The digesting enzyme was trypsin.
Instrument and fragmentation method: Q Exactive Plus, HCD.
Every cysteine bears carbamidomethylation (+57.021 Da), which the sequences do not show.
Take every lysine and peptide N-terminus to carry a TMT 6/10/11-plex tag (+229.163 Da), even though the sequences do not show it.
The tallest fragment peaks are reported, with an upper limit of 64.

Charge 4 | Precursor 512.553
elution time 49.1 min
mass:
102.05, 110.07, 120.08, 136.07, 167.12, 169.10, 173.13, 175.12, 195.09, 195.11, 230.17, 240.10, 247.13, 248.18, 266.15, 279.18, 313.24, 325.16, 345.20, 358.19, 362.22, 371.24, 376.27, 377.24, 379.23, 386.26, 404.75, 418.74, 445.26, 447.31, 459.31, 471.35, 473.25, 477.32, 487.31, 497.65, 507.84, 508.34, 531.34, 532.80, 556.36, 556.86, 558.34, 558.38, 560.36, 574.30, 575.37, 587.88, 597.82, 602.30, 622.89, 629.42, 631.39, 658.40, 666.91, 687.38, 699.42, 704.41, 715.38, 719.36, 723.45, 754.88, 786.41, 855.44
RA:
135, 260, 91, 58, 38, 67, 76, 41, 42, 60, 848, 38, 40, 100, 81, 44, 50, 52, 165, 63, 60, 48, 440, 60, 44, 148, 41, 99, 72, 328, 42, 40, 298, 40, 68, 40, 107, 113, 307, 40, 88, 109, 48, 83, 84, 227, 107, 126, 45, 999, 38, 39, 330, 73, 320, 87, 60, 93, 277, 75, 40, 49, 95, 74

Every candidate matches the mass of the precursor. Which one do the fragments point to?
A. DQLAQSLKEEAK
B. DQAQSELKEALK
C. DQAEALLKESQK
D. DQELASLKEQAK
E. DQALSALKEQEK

Selected: D, DQELASLKEQAK.

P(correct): 0.99
Fragment assignments:
  602.30 b3+
  230.17 intact tag
  376.27 y1+
  631.39 y7++
  447.31 y2+
  666.91 y8++
  531.34 y5++
  473.25 b2+
  715.38 b4+
  574.30 a3+
  345.20 b1+
  102.05 Imm-E
  587.88 y6++
  575.37 y3+
  786.41 b5+
  704.41 y4+
  687.38 y4-NH3+
  558.38 internal-SLK
  855.44 b6-H2O+
  658.40 y8-NH3++
  445.26 a2+
  487.31 internal-KE
  558.34 y3-NH3+
  459.31 internal-KE-CO
  471.35 internal-LK
  723.45 y9++
  629.42 internal-ASLK
  622.89 y7-NH3++